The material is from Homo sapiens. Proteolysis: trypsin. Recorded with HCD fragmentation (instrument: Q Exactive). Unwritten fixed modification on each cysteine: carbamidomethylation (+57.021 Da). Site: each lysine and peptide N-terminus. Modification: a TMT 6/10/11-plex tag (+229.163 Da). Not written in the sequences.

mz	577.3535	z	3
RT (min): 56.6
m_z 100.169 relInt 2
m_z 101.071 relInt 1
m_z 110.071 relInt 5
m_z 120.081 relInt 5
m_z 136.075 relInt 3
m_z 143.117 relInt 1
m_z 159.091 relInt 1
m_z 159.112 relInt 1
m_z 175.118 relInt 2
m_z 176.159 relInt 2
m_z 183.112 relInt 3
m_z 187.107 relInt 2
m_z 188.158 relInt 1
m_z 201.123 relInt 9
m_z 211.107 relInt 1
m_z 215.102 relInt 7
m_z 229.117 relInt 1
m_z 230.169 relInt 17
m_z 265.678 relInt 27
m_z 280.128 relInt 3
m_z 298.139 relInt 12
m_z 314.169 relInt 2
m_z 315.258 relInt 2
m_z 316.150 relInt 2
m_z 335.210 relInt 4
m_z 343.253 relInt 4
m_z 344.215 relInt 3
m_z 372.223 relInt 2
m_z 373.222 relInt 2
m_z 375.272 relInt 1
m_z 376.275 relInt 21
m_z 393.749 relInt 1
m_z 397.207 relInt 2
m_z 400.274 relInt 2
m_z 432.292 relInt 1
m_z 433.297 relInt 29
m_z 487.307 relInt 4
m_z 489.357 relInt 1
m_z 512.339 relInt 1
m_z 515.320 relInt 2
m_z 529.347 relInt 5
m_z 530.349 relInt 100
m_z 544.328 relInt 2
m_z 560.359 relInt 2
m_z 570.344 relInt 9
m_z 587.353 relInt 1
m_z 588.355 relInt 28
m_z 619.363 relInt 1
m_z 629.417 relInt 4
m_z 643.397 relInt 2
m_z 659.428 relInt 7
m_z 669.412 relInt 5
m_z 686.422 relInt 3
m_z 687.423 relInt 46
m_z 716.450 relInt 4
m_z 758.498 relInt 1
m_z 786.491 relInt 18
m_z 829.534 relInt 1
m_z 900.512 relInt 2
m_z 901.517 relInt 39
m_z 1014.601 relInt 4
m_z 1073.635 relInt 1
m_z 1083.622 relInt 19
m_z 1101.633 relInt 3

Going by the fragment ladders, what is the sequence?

Neutral precursor mass: 1729.039 Da, from m/z 577.3535 at charge 3+.

The y series is read from the C-terminus and starts from water plus a proton (19.018):
y1 376.275: +357.257 = K(+229.16)
y2 433.297: +57.022 = G
y3 530.349: +97.052 = P
y4 629.417: +99.068 = V
y5 716.450: +87.033 = S
y6 829.534: +113.084 = L/I
What remains between the final y ion and the whole peptide (MH+)? 900.51 = an unread stretch

Reading the b ions from the N-terminus, with a proton (1.007) as the start:
b1 343.253: +342.246 = L/I with the terminal +229.16
b2 400.274: +57.021 = G
b3 487.307: +87.033 = S
b4 588.355: +101.048 = T
b5 687.423: +99.068 = V
b6 786.491: +99.068 = V
b7 901.517: +115.026 = D
b8 1014.601: +113.084 = L/I
b9 1101.633: +87.032 = S

The matched sequence, LGSTVVDLSVPGK, has a theoretical mass of 1729.039 Da. The masses do not tell L from I, so that choice is not read from the ladders.

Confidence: 0.99
Fragment matches: 159.112 [internal SV-CO], 183.112 [internal TV-H2O], 187.107 [internal SV], 201.123 [internal TV], 215.102 [internal VD], 229.117 [internal DL], 230.169 [whole tag], 265.678 [y3^2], 298.139 [internal DLS-H2O], 314.169 [internal VVD], 315.258 [a1], 316.150 [internal DLS], 343.253 [b1], 376.275 [y1], 400.274 [b2], 433.297 [y2], 487.307 [b3], 512.339 [y3-H2O], 530.349 [y3], 560.359 [a4], 570.344 [b4-H2O], 588.355 [b4], 629.417 [y4], 659.428 [a5], 669.412 [b5-H2O], 687.423 [b5], 716.450 [y5], 758.498 [a6], 786.491 [b6], 829.534 [y6], 901.517 [b7], 1014.601 [b8], 1073.635 [a9], 1083.622 [b9-H2O], 1101.633 [b9]